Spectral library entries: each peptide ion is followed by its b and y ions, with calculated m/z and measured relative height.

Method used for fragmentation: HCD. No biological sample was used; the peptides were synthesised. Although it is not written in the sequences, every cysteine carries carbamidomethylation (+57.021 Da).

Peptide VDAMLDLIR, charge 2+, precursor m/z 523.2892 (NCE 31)
175.119	150	y1
215.103	639	b2
286.140	549	b3
288.203	60	y2
380.723	40	y6(2+)
401.287	180	y3
417.180	40	b4
516.314	430	y4
629.398	809	y5
760.439	470	y6
831.476	999	y7
946.503	689	y8

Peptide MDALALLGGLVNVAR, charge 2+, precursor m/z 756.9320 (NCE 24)
175.119	70	y1
246.156	40	y2
247.075	50	b2
318.112	150	b3
431.196	100	b4
459.267	80	y4
502.233	120	b5
558.336	60	y5
615.317	250	b6
671.420	60	y6
728.401	140	b7
728.441	180	y7
785.463	999	y8
898.547	519	y9
955.528	40	b10
1011.631	320	y10
1054.597	30	b11
1082.668	240	y11
1195.752	30	y12

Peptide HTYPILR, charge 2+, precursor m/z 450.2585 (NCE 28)
175.119	200	y1
239.114	589	b2
249.674	30	y4(2+)
288.203	20	y2
402.177	70	b3
498.340	460	y4
612.314	60	b5
661.403	939	y5
725.398	30	b6
762.451	999	y6

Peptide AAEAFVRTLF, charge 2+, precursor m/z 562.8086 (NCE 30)
143.081	779	b2
166.086	410	y1
272.124	599	b3
279.170	50	y2
343.161	260	b4
373.203	50	b7(2+)
391.732	60	y6(2+)
423.727	100	b8(2+)
490.230	90	b5
491.771	20	y8(2+)
536.319	460	y4
635.388	719	y5
745.399	100	b7
782.456	999	y6
846.447	230	b8
853.493	959	y7
959.531	190	b9
982.536	460	y8
1053.573	30	y9

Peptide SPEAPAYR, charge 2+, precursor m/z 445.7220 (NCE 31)
175.119	200	y1
185.092	350	b2
253.640	170	y4(2+)
314.135	290	b3
338.182	50	y2
385.172	100	b4
402.206	509	y7(2+)
506.272	999	y4
577.309	749	y5
706.352	719	y6
803.405	40	y7

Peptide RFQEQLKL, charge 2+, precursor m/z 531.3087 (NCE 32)
132.102	70	y1
260.197	280	y2
281.143	30	b4(2+)
304.177	60	b2
345.172	30	b5(2+)
432.235	120	b3
561.278	310	b4
689.337	729	b5
802.421	999	b6
930.516	70	b7

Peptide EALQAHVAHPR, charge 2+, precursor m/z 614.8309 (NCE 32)
175.119	120	y1
201.087	460	b2
272.172	709	y2
314.171	140	b3
358.701	270	y6(2+)
394.220	180	y7(2+)
409.231	350	y3
442.230	90	b4
458.249	210	y8(2+)
480.268	739	y4
513.267	110	b5
514.791	440	y9(2+)
550.310	210	y10(2+)
579.336	659	y5
650.326	220	b6
716.395	999	y6
749.394	180	b7
787.432	999	y7
820.431	160	b8
915.491	450	y8
957.490	130	b9
1028.575	100	y9

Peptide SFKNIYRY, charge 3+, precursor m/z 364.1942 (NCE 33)
182.081	160	y1
235.108	40	b2
338.182	759	y2
363.203	60	b3
428.737	60	y6(2+)
477.246	240	b4
501.246	999	y3
614.330	330	y4
728.373	789	y5
856.468	60	y6

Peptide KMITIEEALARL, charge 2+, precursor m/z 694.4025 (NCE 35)
132.102	10	y1
260.143	200	b2
288.203	40	y2
359.240	80	y3
373.227	310	b3
472.324	70	y4
474.274	110	b4
543.361	220	y5
587.359	80	b5
628.855	50	b11(2+)
672.404	300	y6
716.401	20	b6
801.446	639	y7
845.444	20	b7
914.531	390	y8
916.481	20	b8
1015.578	999	y9
1029.565	10	b9
1128.662	709	y10
1259.703	360	y11

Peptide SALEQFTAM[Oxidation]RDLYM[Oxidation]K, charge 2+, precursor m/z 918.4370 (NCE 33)
147.113	344	y1
159.076	620	b2
272.160	999	b3
294.148	999	y2
401.203	792	b4
457.212	517	y3
529.262	172	b5
570.296	207	y4
633.793	138	b11(2+)
676.330	379	b6
718.339	138	y11(2+)
1160.544	379	y9
1266.578	413	b11
1307.612	517	y10
1379.662	172	b12
1435.671	103	y11
1542.726	138	b13